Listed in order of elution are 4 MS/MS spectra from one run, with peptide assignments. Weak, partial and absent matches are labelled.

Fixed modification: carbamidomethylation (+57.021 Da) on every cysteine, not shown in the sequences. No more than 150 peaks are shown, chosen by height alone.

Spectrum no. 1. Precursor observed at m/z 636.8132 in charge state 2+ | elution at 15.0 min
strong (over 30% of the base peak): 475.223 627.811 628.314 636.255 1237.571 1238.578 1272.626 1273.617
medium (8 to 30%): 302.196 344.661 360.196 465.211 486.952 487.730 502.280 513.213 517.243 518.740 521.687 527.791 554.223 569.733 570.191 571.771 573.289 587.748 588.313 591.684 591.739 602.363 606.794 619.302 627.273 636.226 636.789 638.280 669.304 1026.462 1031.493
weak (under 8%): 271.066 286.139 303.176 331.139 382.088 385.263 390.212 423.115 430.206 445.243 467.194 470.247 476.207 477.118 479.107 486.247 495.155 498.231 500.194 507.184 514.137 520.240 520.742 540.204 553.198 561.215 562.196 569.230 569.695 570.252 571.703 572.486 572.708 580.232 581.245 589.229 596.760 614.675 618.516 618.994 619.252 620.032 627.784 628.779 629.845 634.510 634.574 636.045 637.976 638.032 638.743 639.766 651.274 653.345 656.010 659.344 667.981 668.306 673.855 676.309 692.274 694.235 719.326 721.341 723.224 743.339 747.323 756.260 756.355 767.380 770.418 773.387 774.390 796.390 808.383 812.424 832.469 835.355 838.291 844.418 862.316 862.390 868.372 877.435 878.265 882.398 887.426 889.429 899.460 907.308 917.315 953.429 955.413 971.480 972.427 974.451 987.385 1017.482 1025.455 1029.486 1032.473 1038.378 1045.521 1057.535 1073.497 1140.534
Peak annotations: 360.20 y(3), 475.22 y(4), 487.73 y(9)^2, 588.31 y(5), 627.81 precursor-H2O^2, 628.31 precursor-H2O^2+i, 659.34 y(6), 756.36 y(7)-NH3, 773.39 y(7), 887.43 y(8), 974.45 y(9), 1031.49 y(10), 1272.63 precursor
Leading candidate: QLGSNNALN(deam)NAR - 80%

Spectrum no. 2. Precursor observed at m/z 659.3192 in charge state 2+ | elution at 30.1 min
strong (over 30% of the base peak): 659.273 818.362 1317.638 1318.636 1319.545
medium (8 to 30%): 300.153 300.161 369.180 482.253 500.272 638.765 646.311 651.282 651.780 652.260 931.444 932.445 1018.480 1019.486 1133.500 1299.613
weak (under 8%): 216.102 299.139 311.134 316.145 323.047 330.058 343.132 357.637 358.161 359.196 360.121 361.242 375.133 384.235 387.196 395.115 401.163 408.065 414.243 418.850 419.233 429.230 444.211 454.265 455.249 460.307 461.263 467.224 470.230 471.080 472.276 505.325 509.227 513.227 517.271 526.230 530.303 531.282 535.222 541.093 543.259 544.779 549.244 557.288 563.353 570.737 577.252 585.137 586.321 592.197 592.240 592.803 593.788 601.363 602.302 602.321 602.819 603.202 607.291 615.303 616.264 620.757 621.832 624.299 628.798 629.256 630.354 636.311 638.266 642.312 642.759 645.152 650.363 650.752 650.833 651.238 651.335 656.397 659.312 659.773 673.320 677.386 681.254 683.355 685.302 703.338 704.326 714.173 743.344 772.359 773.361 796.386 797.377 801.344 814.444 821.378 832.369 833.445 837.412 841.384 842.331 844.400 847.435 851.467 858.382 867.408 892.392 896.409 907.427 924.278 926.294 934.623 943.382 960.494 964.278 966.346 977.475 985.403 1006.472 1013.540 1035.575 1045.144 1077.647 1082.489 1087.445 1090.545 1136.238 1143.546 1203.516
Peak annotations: 300.15 b(3), 369.18 b(4)-H2O, 401.16 int. DLDG, 429.23 int. IN(deam)SL, 472.28 a(5), 482.25 b(5)-H2O, 500.27 b(5), 615.30 b(6), 646.31 y(6), 659.31 precursor^2, 703.34 y(7), 743.34 b(8), 801.34 y(8)-NH3, 818.36 y(8), 858.38 b(9), 931.44 y(9), 932.45 y(9)+i, 1018.48 y(10), 1019.49 y(10)+i, 1133.50 y(11)
Leading candidate: AIN(deam)SLN(deam)GADLDGR - 99%
Theoretical neutral mass: 1316.6208 Da; Bonds covered: 8 of 12; Residues whose order the peaks leave open: A1-I2, L10-R13

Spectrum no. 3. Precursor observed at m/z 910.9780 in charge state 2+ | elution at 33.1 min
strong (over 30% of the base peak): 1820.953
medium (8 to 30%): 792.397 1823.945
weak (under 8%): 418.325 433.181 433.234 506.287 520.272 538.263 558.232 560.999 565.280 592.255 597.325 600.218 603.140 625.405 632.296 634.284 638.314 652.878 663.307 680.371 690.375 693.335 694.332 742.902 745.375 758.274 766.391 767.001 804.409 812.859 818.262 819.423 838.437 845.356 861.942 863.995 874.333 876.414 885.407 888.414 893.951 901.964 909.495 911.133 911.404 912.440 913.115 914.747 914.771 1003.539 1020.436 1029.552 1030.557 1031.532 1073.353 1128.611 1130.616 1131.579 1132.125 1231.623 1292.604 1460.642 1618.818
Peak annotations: 433.23 y(4), 520.27 y(5), 565.28 b(6), 690.38 y(7), 693.34 b(7), 745.38 b(15)^2, 792.40 b(8), 819.42 y(8), 901.96 precursor-H2O^2, 1029.55 y(10), 1030.56 y(10)+i, 1128.61 y(11), 1131.58 b(11), 1820.95 precursor
Leading candidate: (+26)-VGGSTHQVPIEIGSTQGK - 35%

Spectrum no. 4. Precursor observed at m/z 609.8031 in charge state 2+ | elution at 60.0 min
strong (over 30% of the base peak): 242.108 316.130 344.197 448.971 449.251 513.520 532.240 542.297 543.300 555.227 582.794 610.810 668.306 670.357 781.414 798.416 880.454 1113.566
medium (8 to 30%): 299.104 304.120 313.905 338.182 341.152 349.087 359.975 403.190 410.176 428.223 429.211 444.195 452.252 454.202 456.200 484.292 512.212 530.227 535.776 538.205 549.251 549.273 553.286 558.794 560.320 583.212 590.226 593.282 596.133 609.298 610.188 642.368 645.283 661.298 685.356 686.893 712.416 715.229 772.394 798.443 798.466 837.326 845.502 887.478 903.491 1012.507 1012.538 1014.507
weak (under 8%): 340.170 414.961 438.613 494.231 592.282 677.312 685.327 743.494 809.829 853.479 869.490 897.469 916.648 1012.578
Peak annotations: 304.12 y(3)-H2O, 316.13 b(2), 403.19 y(4)-H2O, 429.21 b(3), 542.30 b(4), 543.30 b(4)+i, 549.25 y(5), 670.36 b(5), 677.31 y(6), 772.39 y(7)-H2O, 798.42 b(6), 880.45 b(7)-NH3, 903.49 y(8), 1012.51 b(8), 1014.51 y(9)-H2O, 1113.57 b(9)
Leading candidate: WELLQQVDTS - 99%
Theoretical neutral mass: 1217.5928 Da; Bonds covered: 7 of 9; From protein: Keratin, type II cytoskeletal 1 (KRT1, P04264); Location: 212-221; Cleavage: one end was not made by the enzyme; Residues whose order the peaks leave open: W1-E2, V7-D8

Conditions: The sample was sourced from Arabidopsis thaliana. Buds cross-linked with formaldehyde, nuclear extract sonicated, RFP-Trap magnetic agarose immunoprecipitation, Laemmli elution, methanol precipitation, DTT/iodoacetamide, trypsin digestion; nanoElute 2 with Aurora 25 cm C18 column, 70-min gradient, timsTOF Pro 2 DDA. The sample: material: flower buds; treatment: pull-down with RFP-Trap; extract: formaldehyde cross-linked RFP-Trap immunoprecipitate. Cleavage enzyme: trypsin. Acquisition was done on timsTOF Pro 2.